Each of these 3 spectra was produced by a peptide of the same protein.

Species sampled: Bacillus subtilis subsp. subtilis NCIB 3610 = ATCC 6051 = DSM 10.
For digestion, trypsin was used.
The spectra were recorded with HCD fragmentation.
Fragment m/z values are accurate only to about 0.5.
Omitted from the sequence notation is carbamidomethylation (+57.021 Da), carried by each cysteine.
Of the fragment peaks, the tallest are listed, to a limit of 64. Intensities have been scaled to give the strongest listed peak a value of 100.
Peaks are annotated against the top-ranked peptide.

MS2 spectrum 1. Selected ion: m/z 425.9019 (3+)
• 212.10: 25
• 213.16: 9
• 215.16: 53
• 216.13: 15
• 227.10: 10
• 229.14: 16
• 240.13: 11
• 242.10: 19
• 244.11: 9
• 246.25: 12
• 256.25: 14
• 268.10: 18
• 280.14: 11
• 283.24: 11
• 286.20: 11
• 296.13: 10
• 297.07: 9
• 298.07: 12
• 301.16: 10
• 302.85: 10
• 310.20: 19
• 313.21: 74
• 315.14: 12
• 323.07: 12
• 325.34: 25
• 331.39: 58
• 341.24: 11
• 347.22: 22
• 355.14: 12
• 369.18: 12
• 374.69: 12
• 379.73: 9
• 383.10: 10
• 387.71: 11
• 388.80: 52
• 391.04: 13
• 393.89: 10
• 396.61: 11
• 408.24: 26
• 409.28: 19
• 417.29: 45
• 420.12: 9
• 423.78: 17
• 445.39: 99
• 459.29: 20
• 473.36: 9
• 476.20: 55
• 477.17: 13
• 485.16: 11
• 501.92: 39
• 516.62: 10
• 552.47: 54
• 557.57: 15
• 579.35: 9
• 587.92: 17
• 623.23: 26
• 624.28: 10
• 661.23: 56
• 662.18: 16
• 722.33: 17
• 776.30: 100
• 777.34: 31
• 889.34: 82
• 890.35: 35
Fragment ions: {"347.22": "y3", "476.20": "y4", "661.23": "y6", "331.39": "y6^2+", "776.30": "y7", "388.80": "y7^2+", "889.34": "y8", "445.39": "y8^2+", "501.92": "y9^2+", "552.47": "y10^2+", "587.92": "y11^2+", "369.18": "b4-H2O", "246.25": "y2 or a3", "420.12": "p-H2O^3+", "477.17": "y4 M+1", "662.18": "y6 M+1", "777.34": "y7 M+1", "890.35": "y8 M+1"}
ID: TATIIDGKETAR (confidence 99%)

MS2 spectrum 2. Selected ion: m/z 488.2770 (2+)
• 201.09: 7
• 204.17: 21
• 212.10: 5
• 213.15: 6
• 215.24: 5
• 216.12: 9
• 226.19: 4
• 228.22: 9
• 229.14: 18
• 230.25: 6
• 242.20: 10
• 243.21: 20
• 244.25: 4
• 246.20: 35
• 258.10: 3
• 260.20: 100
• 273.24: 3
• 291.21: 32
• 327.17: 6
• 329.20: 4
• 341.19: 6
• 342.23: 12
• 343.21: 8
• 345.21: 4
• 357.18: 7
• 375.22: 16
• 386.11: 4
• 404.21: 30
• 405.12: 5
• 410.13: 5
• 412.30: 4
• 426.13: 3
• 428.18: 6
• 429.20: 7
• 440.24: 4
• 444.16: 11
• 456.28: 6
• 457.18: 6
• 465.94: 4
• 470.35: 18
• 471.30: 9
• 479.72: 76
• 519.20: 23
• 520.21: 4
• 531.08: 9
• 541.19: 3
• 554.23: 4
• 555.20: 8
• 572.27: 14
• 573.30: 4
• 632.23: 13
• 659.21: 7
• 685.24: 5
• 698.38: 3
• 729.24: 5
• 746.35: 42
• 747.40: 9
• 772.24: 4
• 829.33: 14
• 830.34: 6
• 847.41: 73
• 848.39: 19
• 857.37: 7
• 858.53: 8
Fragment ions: {"204.17": "y2", "291.21": "y3", "404.21": "y4", "519.20": "y5", "260.20": "y5^2+", "632.23": "y6", "746.35": "y7", "847.41": "y8", "229.14": "b4^2+", "572.27": "b5", "829.33": "b8", "386.11": "y4-H2O", "212.10": "b2-H2O", "213.15": "b2-NH3", "327.17": "b3-NH3", "440.24": "b4-NH3", "554.23": "b5-H2O", "555.20": "b5-NH3", "429.20": "a4", "479.72": "p-H2O^2+", "405.12": "y4 M+1", "520.21": "y5 M+1", "573.30": "b5 M+1", "747.40": "y7 M+1", "848.39": "y8 M+1"}
ID: KTNIDLSGK (confidence 99%)

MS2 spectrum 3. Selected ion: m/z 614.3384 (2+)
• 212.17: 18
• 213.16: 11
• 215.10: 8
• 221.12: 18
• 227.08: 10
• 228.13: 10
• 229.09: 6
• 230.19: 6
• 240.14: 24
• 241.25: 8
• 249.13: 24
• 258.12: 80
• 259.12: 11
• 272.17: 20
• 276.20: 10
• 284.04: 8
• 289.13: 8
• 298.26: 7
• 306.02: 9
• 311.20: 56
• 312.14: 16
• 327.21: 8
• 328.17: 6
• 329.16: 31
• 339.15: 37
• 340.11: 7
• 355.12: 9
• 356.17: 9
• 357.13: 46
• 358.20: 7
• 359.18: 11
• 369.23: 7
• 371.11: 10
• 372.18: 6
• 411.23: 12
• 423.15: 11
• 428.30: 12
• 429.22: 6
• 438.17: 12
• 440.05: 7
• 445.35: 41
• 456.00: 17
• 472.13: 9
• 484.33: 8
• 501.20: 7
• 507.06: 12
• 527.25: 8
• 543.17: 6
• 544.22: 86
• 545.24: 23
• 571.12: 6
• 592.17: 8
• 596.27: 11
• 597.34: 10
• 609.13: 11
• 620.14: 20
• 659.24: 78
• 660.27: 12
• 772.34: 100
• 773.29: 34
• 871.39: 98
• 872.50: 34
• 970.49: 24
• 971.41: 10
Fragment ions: {"289.13": "y2", "445.35": "y4", "544.22": "y5", "659.24": "y6", "772.34": "y7", "871.39": "y8", "970.49": "y9", "258.12": "b3", "357.13": "b4", "371.11": "y3-NH3", "527.25": "y5-NH3", "339.15": "b4-H2O", "438.17": "b5-H2O", "358.20": "b4 M+1", "545.24": "y5 M+1", "660.27": "y6 M+1", "773.29": "y7 M+1", "872.50": "y8 M+1", "971.41": "y9 M+1"}
ID: EGAVVIDVGVNR (confidence 99%)

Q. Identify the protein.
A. Bifunctional protein FolD (folD, P54382).

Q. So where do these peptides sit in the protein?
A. TATIIDGKETAR (2-13), KTNIDLSGK (151-159), EGAVVIDVGVNR (222-233).

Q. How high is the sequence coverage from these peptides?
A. 33 of 283 residues; coverage 12%.